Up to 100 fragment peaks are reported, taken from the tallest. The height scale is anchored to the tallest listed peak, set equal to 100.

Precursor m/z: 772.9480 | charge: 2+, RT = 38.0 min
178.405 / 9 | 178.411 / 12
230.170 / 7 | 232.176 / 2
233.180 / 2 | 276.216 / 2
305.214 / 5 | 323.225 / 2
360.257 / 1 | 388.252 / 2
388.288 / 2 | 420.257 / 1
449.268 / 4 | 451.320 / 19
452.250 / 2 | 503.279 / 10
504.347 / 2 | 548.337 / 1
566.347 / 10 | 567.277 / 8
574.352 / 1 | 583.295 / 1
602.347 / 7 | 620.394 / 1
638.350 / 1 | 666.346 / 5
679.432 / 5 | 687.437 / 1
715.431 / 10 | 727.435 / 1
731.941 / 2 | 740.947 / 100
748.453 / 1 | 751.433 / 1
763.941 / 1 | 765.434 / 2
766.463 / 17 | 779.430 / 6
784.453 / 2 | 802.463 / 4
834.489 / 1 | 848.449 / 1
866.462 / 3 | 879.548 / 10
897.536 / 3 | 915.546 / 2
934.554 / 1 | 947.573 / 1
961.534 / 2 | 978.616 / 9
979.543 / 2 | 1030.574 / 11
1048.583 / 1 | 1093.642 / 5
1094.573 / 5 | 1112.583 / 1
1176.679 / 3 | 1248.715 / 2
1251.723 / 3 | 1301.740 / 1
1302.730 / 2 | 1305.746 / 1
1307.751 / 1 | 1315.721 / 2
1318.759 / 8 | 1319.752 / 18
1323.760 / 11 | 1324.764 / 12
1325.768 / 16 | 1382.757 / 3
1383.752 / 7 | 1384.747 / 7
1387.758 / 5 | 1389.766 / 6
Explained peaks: 451.32: y1; 566.35: y2; 679.43: y3; 766.46: y4; 879.55: y5; 978.62: y6; 1093.64: y7; 452.25: b1; 567.28: b2; 666.35: b3; 779.43: b4; 866.46: b5; 979.54: b6; 1094.57: b7; 548.34: y2-18; 748.45: y4-18; 503.28: b2-64; 602.35: b3-64; 715.43: b4-64; 802.46: b5-64; 848.45: b5-18; 915.55: b6-64; 961.53: b6-18; 1030.57: b7-64; 638.35: a3; 751.43: a4; 740.95: parent-64^2+; 763.94: parent-18^2+; 305.21: intact tag
Interpretation: [TMTpro]-M[Oxidation]DVISIDK[TMTpro], probability 99%
Mods: a TMTpro tag on the N-terminus, oxidation on M1 and a TMTpro tag on K8; Formula: C55[13C]14H119N11[15N]4O21S; Calculated mass: 1543.8777 Da; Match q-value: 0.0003; Taxon: Homo sapiens; Peptide ends: one end was not made by the enzyme

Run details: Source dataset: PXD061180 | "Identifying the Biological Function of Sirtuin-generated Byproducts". Organism: Homo sapiens. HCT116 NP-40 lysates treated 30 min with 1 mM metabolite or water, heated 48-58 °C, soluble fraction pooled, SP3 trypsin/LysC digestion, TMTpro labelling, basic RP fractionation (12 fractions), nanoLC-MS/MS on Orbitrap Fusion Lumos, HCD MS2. Sample details: strain: HCT116; material: cell lysate; extract: soluble fraction after 48-58 °C heat gradient; multiplexed treatments: water control, O-acetyl-ADP-ribose, ADP-ribose, nicotinamide, NAD, AMP (1 mM each). Cleaved with trypsin. Spectra were acquired by HCD fragmentation; the instrument was Orbitrap Fusion Lumos.